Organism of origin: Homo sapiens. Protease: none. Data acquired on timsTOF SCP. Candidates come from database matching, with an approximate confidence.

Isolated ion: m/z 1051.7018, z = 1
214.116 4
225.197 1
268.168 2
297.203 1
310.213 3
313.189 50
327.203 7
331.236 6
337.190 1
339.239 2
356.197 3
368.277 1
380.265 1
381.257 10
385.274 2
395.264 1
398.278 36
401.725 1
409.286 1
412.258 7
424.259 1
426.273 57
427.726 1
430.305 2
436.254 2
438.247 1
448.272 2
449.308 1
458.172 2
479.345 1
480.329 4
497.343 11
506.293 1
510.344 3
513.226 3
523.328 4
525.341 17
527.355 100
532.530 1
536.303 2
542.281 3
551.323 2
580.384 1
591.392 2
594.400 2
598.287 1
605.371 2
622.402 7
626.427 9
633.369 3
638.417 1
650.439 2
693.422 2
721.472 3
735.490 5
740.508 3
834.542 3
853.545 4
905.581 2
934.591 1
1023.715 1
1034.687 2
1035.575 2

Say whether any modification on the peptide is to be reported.
None.

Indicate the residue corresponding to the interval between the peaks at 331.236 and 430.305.
Here the gap is 99.069, a match for valine (V) with its residue mass of 99.068.

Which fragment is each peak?
mz,ion
331.236,y3 +IAK
430.305,y4 +V
527.355,y5 +P
626.427,y6 +V
853.545,y8 +NI
313.189,b3 +VVN
426.273,b4 +I
525.341,b5 +V
622.402,b6 +P
721.472,b7 +V
834.542,b8 +I
905.581,b9 +A
510.344,y5-NH3
605.371,b6-NH3
398.278,a4
497.343,a5
594.400,a6
1034.687,precursor-NH3
214.116,internal VN
310.213,internal IVP
327.203,internal VNI
381.257,internal PVIA
409.286,internal IVPV
424.259,internal NIVP

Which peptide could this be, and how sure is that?
- VVNIVPVIAK, probability 99%

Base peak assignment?
That's y5 at m/z 527.355, in other words the last 5 residues (PVIAK), charge 1+.

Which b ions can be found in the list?
b3, b4, b5, b6, b7, b8 and b9.

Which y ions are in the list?
y3, y4, y5, y6 and y8.